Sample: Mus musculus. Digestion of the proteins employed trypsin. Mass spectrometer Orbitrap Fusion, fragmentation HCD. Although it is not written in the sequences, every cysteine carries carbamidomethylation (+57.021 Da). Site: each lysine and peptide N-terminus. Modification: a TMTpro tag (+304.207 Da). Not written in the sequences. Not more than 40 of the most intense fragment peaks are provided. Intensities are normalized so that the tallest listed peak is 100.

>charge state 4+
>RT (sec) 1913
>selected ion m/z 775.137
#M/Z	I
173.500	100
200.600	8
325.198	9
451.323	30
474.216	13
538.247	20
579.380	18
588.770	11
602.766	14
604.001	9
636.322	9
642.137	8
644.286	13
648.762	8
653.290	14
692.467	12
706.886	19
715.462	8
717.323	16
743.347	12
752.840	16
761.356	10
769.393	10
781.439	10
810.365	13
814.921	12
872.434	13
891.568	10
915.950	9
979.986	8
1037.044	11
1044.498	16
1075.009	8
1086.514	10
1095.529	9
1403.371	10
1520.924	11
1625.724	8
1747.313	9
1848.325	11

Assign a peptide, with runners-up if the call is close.
1. TDDSQEKTDDSQETQDSQK (0.99)

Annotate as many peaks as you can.
325.198  y3-NH3++
451.323  y1+
579.380  y2+
636.322  b3+
706.886  b7++
781.439  y4+
814.921  b9++
872.434  b10++
915.950  b11++
979.986  b12++
1044.498  b13++
1086.514  b14-NH3++

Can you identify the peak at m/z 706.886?
The identity of the m/z 706.886 peak is b7++: the first 7 residues (TDDSQEK), charge 2+.

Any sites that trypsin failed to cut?
Missed sites: 1, after K7.

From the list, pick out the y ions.
y1, y2 and y4.

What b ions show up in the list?
b3, b7, b9, b10, b11, b12 and b13.